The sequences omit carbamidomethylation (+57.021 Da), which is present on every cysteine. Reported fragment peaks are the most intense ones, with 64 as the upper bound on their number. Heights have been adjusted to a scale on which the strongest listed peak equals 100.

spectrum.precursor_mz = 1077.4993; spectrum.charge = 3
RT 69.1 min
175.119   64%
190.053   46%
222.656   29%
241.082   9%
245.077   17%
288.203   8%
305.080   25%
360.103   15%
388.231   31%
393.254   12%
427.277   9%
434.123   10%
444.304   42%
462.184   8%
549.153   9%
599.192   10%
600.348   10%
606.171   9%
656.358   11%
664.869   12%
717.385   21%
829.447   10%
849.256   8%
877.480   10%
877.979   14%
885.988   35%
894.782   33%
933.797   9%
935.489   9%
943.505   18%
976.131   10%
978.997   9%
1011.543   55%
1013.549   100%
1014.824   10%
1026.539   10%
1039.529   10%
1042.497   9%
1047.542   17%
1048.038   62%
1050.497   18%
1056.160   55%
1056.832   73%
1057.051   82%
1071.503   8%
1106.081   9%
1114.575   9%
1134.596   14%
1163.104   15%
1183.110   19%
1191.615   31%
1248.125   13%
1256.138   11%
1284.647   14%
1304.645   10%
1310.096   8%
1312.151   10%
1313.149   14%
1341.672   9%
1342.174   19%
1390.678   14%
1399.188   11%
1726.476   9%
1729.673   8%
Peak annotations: 175.119 y1, 444.304 y3, 222.656 y3++, 393.254 y6++, 600.348 y9++, 664.869 y10++, 829.447 y13++, 885.988 y14++, 943.505 y15++, 1106.081 y18++, 1134.596 y19++, 1163.104 y20++, 1191.615 y21++, 1256.138 y22++, 1284.647 y23++, 1313.149 y24++, 1341.672 y25++, 1399.188 y26++, 190.053 b1, 305.080 b2, 434.123 b3, 549.153 b4, 606.171 b5, 849.256 b8, 427.277 y3-NH3, 656.358 y10-NH3++, 877.480 y14-NH3++, 1047.542 y17-H2O++, 1048.038 y17-NH3++, 1183.110 y21-NH3++, 1304.645 y24-NH3++, 1390.678 y26-NH3++, 241.082 b2-CH4SO, 599.192 b6-CH4SO, 1056.160 p-CH4SO+++, 1071.503 p-H2O+++, 245.077 internal DE, 360.103 internal DED, 877.979 y14-NH3++ iso1, 1342.174 y25++ iso1
Top hit: (+42.01)-M(+15.99)DEDGGGEGGGVPEDLSLEEREELLDIRR (confidence 0.99)
Mods: acetylation on the N-terminus and oxidation on M1; Elemental formula: C131H212N38O55S; Monoisotopic mass: 3229.4681 Da; Precursor error: +2.5 ppm; Intensity explained: 58%; Backbone bonds with an ion: 19 of 28; Protein match: Cytohesin-3 (CYTH3, O43739); Organism: Homo sapiens; Precursor neutral mass: 3229.476 Da

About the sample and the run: The sample is from Homo sapiens. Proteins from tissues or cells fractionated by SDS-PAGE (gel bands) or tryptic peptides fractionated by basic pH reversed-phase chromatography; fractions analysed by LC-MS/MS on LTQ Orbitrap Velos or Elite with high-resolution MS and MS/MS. The proteins were cleaved with trypsin. The data were collected using HCD fragmentation.